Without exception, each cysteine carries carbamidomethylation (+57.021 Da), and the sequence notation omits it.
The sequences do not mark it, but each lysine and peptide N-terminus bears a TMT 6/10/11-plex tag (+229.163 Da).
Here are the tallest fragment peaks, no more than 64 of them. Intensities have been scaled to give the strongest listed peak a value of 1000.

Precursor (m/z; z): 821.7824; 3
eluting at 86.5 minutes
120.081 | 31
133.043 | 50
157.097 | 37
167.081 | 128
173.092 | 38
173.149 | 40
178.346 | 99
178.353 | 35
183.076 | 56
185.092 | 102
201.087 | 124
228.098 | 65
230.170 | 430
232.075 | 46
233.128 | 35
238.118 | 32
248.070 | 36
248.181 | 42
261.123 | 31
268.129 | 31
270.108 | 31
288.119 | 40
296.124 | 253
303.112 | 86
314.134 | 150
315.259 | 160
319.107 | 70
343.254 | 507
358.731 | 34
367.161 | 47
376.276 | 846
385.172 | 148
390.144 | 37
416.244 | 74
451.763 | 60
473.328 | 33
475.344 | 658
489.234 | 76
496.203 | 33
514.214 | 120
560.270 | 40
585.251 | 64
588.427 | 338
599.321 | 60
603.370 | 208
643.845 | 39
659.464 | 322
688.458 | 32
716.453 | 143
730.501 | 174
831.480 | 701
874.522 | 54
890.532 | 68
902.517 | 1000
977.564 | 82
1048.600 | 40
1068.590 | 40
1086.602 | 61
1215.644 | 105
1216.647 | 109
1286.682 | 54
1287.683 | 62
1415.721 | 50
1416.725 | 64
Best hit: IPYLDAPSEAEASCAALVK - 0.90
Chemical formula: C104[13C]8H181N23[15N]2O34S
Theoretical neutral mass: 2462.3133 Da
Precursor error: +4.9 ppm
Protein match: Flap endonuclease 1 (FEN1, P39748)
Protein positions: 150-168
Species: Homo sapiens
Specificity: one end was not made by the enzyme
Order not fixed by the main ion series: P2-Y3, P7-S8
Peaks accounted for: 133.043 (imm C(cam)); 157.097 (internal-PS-CO); 167.081 (internal-PS-H2O); 173.092 (internal-EA-CO); 183.076 (internal-EA-H2O); 185.092 (internal-PS); 201.087 (internal-EA); 230.170 (tag ion); 232.075 (internal-CA); 233.128 (internal-PY-CO); 248.070 (internal-SC); 261.123 (internal-PY); 270.108 (internal-SEA-H2O); 288.119 (internal-SEA); 296.124 (internal-PSE-H2O); 303.112 (internal-CAA); 314.134 (internal-PSE); 315.259 (a1); 319.107 (internal-ASC); 343.254 (b1); 376.276 (y1); 385.172 (internal-APSE); 390.144 (internal-ASCA); 475.344 (y2); 489.234 (internal-PYLD); 514.214 (internal-PSEAE); 560.270 (internal-PYLDA); 585.251 (internal-PSEAEA); 588.427 (y3); 603.370 (b3); 659.464 (y4); 688.458 (a4); 716.453 (b4); 730.501 (y5); 831.480 (b5); 874.522 (a6); 890.532 (y6); 902.517 (b6); 977.564 (y7); 1048.600 (y8); 1068.590 (b8-H2O); 1086.602 (b8); 1215.644 (b9); 1216.647 (b9 13C); 1286.682 (b10); 1287.683 (b10 13C); 1415.721 (b11); 1416.725 (b11 13C)

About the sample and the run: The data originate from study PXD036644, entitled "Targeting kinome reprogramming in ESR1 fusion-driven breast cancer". Organisms in this study: Homo sapiens and Mus musculus. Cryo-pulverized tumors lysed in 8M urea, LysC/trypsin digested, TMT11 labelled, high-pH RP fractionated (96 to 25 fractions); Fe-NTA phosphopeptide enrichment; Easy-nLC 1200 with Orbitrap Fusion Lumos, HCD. Sample conditions: material: patient-derived xenograft tumor; clinical group: ER-positive breast cancer; fraction: 05. Digestion was done with trypsin. These are HCD spectra.